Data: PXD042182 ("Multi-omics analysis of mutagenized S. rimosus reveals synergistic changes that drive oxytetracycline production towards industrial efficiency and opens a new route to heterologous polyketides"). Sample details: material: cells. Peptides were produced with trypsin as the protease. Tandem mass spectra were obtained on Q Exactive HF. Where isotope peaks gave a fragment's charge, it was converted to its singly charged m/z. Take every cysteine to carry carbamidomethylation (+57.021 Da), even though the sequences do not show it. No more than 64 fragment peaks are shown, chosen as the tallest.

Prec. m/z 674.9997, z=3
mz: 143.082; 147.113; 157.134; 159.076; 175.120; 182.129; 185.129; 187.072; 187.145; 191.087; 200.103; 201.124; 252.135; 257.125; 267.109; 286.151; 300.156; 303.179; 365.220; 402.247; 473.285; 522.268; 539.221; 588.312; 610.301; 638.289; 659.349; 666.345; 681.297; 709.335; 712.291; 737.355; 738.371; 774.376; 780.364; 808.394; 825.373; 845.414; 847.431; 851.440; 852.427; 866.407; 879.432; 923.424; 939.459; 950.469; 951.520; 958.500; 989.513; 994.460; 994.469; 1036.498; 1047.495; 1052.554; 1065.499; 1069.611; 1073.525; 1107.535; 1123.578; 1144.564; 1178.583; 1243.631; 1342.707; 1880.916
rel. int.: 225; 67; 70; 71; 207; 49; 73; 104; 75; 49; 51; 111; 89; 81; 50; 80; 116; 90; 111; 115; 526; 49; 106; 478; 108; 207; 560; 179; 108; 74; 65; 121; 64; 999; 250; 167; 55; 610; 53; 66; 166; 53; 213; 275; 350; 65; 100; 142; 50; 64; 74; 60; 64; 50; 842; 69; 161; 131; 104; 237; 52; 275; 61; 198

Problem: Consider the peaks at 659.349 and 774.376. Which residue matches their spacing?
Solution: Between the peaks lies a gap of 115.027, matching aspartate (D), for which the residue mass is 115.027.

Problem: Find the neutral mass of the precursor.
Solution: (m/z − 1.00728) × 3 = 2021.977 Da.

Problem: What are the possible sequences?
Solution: AAGGSAEHVVADLADADAVQR - 99%

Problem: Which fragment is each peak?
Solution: 774.376 (y7) | 1065.499 (b12) | 845.414 (y8) | 659.349 (y6) | 473.285 (y4) | 588.312 (y5) | 1243.631 (y12) | 780.364 (b9) | 1144.564 (y11) | 143.082 (b2) | 879.432 (b10) | 175.120 (y1) | 1880.916 (y19) | 1073.525 (y10) | 958.500 (y9) | 300.156 (internal-ADL) | 402.247 (y3) | 681.297 (b8) | 187.072 (internal-AD) | 303.179 (y2) | 257.125 (b4) | 286.151 (y2-NH3) | 709.335 (b16-H2O 2+) | 185.129 (internal-LA) | 159.076 (internal-SA) | 157.134 (internal-LA-CO) | 851.440 (a10) | 950.469 (b11) | 1047.495 (b12-H2O) | 1342.707 (y13) | 1178.583 (b13) | 200.103 (b3) | 267.109 (internal-EH)